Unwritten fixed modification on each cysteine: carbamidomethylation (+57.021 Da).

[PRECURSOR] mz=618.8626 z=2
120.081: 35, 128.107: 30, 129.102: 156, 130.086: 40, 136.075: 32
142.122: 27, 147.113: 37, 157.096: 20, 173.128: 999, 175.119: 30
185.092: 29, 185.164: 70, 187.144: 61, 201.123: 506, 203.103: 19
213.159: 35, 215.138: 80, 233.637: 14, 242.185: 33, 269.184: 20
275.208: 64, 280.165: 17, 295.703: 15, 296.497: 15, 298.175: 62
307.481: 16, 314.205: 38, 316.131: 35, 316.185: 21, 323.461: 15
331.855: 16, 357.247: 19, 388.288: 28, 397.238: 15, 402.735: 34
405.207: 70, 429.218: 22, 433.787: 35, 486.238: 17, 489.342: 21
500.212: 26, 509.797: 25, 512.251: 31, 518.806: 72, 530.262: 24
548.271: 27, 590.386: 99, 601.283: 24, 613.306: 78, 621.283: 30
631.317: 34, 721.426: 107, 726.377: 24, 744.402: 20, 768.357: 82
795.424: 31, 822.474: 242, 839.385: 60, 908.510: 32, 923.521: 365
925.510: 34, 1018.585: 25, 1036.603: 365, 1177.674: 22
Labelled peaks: 129.10 [y1-H2O], 130.09 [y1-NH3], 147.11 [y1], 173.13 [a2], 185.09 [int TT-H2O], 185.16 [int VI-CO], 187.14 [int IT-CO], 201.12 [b2], 203.10 [int TT], 213.16 [int VI], 215.14 [int IT], 242.19 [int LK], 275.21 [y2], 298.18 [int ITT-H2O], 314.21 [b3], 316.19 [int ITT], 388.29 [y3], 402.74 [y7-H2O++], 489.34 [y4], 509.80 [y9-H2O++], 518.81 [y9++], 590.39 [y5], 721.43 [y6], 822.47 [y7], 923.52 [y8], 1036.60 [y9]
Peptide call: TVITTMTTLKK (0.99)
Formula: C54H101N13O17S
Monoisotopic mass: 1235.7159 Da
Mass error: -4.3 ppm
Intensity explained: 76%
Protein: BBSome complex member BBS1 (BBS1, Q8NFJ9)
Location: 198-208

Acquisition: The biological material was derived from Homo sapiens. Note that fragmentation was by HCD.